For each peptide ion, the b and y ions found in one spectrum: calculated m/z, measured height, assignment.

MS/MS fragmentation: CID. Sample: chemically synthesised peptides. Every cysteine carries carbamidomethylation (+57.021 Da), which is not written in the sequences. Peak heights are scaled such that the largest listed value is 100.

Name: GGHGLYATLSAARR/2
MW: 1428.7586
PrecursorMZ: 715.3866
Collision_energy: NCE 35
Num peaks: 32
252.109 15 b3
309.131 28 b4
331.220 3 y2
379.185 1 b8++
402.257 3 y3
422.215 59 b5
423.251 13 y8++
473.294 11 y4
479.243 1 b10++
504.783 7 y9++
550.280 6 b12++
560.326 18 y5
561.325 16 y10++
585.278 70 b6
589.836 29 y11++
628.331 53 b13++
656.315 54 b7
658.365 83 y12++
673.410 22 y6
686.876 8 y13++
757.363 50 b8
774.458 17 y7
845.495 24 y8
870.447 19 b9
957.479 10 b10
1008.559 23 y9
1028.516 6 b11
1099.553 11 b12
1121.643 4 y10
1178.664 11 y11
1255.654 100 b13
1372.744 1 y13

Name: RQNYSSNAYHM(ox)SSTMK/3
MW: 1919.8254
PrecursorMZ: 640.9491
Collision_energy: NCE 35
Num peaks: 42
190.104 1 y3++
200.109 2 b3++
277.136 1 y5++
278.153 7 y2
281.640 1 b4++
285.167 2 b2
325.156 10 b5++
350.654 2 y6++
379.201 12 y3
399.210 11 b3
419.183 32 y7++
461.212 60 b8++
466.233 10 y4
500.715 41 y8++
536.234 27 y9++
542.744 16 b9++
553.265 41 y5
562.273 24 b4
593.255 24 y10++
611.273 83 b10++
649.305 25 b5
680.287 3 y12++
684.791 35 b11++
700.300 70 y6
728.307 26 b12++
736.337 22 b6
761.819 4 y13++
771.823 26 b13++
822.347 33 b14++
837.359 94 y7
850.380 48 b7
882.869 8 y15++
887.867 55 b15++
921.417 100 b8
1000.423 37 y8
1071.460 4 y9
1084.481 76 b9
1185.503 2 y10
1221.540 6 b10
1272.535 1 y11
1359.567 1 y12
1522.630 1 y13

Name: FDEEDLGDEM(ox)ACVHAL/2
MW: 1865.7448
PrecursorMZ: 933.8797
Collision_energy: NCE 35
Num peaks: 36
263.103 1 b2
340.198 6 y3
392.145 3 b3
439.266 3 y4
521.188 7 b4
531.223 1 y9++
559.734 1 y10++
599.297 19 y5
616.276 2 y11++
636.215 11 b5
670.334 18 y6
673.789 5 y12++
738.311 3 y13++
749.299 25 b6
802.832 8 y14++
806.320 9 b7
817.370 17 y7
832.814 8 b14++
860.345 2 y15++
868.332 13 b15++
921.347 9 b8
946.412 15 y8
1050.390 9 b9
1061.439 23 y9
1118.460 100 y10
1197.425 10 b10
1231.545 31 y11
1268.462 13 b11
1346.572 23 y12
1428.493 7 b12
1475.614 6 y13
1527.561 11 b13
1604.657 1 y14
1664.620 1 b14
1719.684 1 y15
1735.657 1 b15

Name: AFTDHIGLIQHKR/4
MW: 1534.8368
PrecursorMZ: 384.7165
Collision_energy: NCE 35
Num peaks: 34
147.429 1 y3+++
175.119 1 y1
219.113 7 b2
284.512 1 y7+++
284.669 1 y4++
303.214 1 y2
320.160 1 b3
322.207 3 y8+++
341.211 1 y5++
343.169 1 b6++
367.893 4 y9+++
397.753 1 y6++
406.235 2 y10+++
411.884 1 b11+++
426.264 7 y7++
428.222 1 b8++
440.273 100 y3
454.582 1 b12+++
484.764 1 b9++
488.941 10 y12+++
548.793 1 b10++
551.336 1 y9++
568.331 1 y4
572.246 1 b5
608.849 1 y10++
617.322 1 b11++
659.373 1 y11++
681.370 1 b12++
681.415 1 y5
685.330 1 b6
742.352 1 b7
794.500 1 y6
851.521 1 y7
855.436 1 b8

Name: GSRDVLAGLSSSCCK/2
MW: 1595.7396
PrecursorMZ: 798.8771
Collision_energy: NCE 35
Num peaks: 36
301.162 5 b3
307.143 18 y2
350.193 1 b7++
416.189 26 b4
421.181 1 y7++
435.246 3 b9++
467.174 17 y3
478.762 3 b10++
485.210 1 y9++
515.257 17 b5
522.278 4 b11++
541.752 4 y10++
554.206 27 y4
565.794 7 b12++
591.286 2 y11++
628.341 53 b6
641.238 34 y5
699.378 72 b7
725.824 11 b14++
726.850 19 y13++
728.270 100 y6
756.400 45 b8
770.366 13 y14++
841.354 39 y7
869.484 93 b9
898.376 66 y8
956.516 41 b10
969.413 60 y9
1043.548 21 b11
1082.497 34 y10
1130.580 23 b12
1181.565 26 y11
1290.611 21 b13
1296.592 7 y12
1450.641 18 b14
1452.693 5 y13

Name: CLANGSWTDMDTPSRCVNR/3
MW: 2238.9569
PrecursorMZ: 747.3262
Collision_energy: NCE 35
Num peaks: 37
274.122 12 b2
289.162 1 y2
345.159 17 b3
352.685 1 y5++
388.230 2 y3
396.201 7 y6++
444.727 4 y7++
459.202 4 b4
495.251 24 y8++
516.224 4 b5
548.261 2 y4
552.764 4 y9++
603.255 5 b6
618.285 15 y10++
675.798 13 y11++
704.362 10 y5
726.322 34 y12++
789.335 5 b7
791.394 5 y6
819.362 58 y13++
846.859 7 b15++
862.878 21 y14++
888.447 2 y7
890.383 4 b8
891.388 71 y15++
926.874 2 b16++
948.410 100 y16++
976.408 32 b17++
989.495 7 y8
1005.409 9 b9
1033.430 2 b18++
1104.521 1 y9
1136.450 2 b10
1235.562 1 y10
1251.477 2 b11
1350.589 1 y11
1352.525 1 b12

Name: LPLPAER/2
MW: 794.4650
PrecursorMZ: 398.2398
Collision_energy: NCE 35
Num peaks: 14
175.119 5 y1
211.144 38 b2
236.629 8 y4++
293.171 23 y5++
304.162 1 y2
324.228 27 b3
341.698 100 y6++
375.199 5 y3
421.281 1 b4
472.251 97 y4
492.318 1 b5
585.336 38 y5
621.361 4 b6
682.388 12 y6

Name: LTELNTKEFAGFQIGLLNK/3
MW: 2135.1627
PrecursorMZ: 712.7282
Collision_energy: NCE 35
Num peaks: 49
215.139 3 b2
244.166 7 y4++
261.156 15 y2
329.218 3 y6++
344.182 6 b3
374.240 22 y3
393.248 4 y7++
457.266 9 b4
466.782 20 y8++
487.324 32 y4
495.293 17 y9++
530.811 9 y10++
538.785 14 b9++
544.345 100 y5
571.309 12 b5
574.303 18 b10++
602.814 20 b11++
604.345 12 y11++
657.429 63 y6
668.867 27 y12++
672.356 19 b6
676.348 31 b12++
740.378 56 b13++
783.438 18 y14++
785.488 39 y7
796.920 86 b14++
800.451 9 b7
825.430 32 b15++
840.459 30 y15++
881.972 36 b16++
897.001 17 y16++
929.494 36 b8
932.556 37 y8
938.514 71 b17++
961.523 93 y17++
989.578 34 y9
995.536 44 b18++
1012.047 15 y18++
1060.615 9 y10
1076.562 12 b9
1147.599 13 b10
1204.621 13 b11
1207.683 2 y11
1336.726 1 y12
1351.689 5 b12
1464.821 1 y13
1479.748 1 b13
1592.832 1 b14
1649.853 1 b15

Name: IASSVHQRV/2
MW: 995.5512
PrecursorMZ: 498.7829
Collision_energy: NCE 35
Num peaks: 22
185.128 8 b2
270.156 4 y4++
272.160 3 b3
274.187 6 y2
298.164 1 b6++
319.690 3 y5++
359.193 2 b4
362.193 1 b7++
363.206 8 y6++
402.246 22 y3
406.722 100 y7++
440.243 39 b8++
442.241 34 y8++
458.261 6 b5
539.305 43 y4
595.320 11 b6
638.373 8 y5
723.378 3 b7
725.405 7 y6
812.437 26 y7
879.480 1 b8
883.474 3 y8

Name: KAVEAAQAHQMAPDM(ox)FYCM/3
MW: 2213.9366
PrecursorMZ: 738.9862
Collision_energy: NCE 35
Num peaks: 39
250.147 1 b5++
299.208 1 b3
310.089 10 y2
349.695 1 b7++
385.214 1 b8++
428.250 2 b4
473.152 5 y3
499.287 2 b5
570.325 2 b6
583.293 7 b11++
618.811 40 b12++
620.221 14 y4
667.338 7 b13++
698.383 10 b7
723.769 9 y11++
724.851 13 b14++
759.288 1 y12++
767.256 5 y5
769.420 7 b8
798.369 13 b15++
823.317 4 y13++
871.903 14 b16++
882.283 4 y6
894.354 3 y15++
906.479 3 b9
953.435 100 b17++
958.875 2 y16++
979.336 16 y7
1008.410 5 y17++
1033.450 27 b18++
1034.538 19 b10
1043.928 10 y18++
1050.373 7 y8
1165.578 3 b11
1181.413 2 y9
1236.615 4 b12
1309.472 1 y10
1333.668 1 b13
1595.730 1 b15

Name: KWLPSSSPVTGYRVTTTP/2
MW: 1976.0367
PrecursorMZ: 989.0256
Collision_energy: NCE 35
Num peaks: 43
315.182 4 b2
318.166 1 y3
419.214 1 y4
428.266 18 b3
491.771 1 b9++
498.261 1 y9++
518.282 1 y5
525.318 2 b4
542.295 4 b10++
596.322 2 y11++
612.350 5 b5
652.338 3 b12++
674.383 11 y6
683.354 3 y13++
699.382 12 b6
730.388 3 b13++
775.396 26 y15++
779.922 9 b14++
786.414 14 b7
830.446 8 b15++
831.938 21 y16++
837.446 8 y7
880.970 14 b16++
883.467 15 b8
894.468 12 y8
924.978 38 y17++
931.494 75 b17++
982.536 1 b9
995.516 6 y9
1083.583 9 b10
1094.584 5 y10
1140.605 3 b11
1191.637 40 y11
1278.669 19 y12
1303.668 8 b12
1365.701 10 y13
1452.733 8 y14
1459.769 1 b13
1549.786 100 y15
1558.838 1 b14
1662.870 11 y16
1760.933 1 b16
1848.949 2 y17

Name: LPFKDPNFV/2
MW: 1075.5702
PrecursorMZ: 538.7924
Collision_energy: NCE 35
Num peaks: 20
211.144 5 b2
265.155 6 y2
301.171 1 b5++
358.213 3 b3
360.190 1 y6++
379.198 1 y3
406.719 2 b7++
433.724 5 y7++
476.250 6 y4
480.253 48 b8++
482.250 100 y8++
486.307 3 b4
591.277 2 y5
601.334 6 b5
698.387 1 b6
719.372 6 y6
812.430 10 b7
866.441 20 y7
959.499 3 b8
963.493 4 y8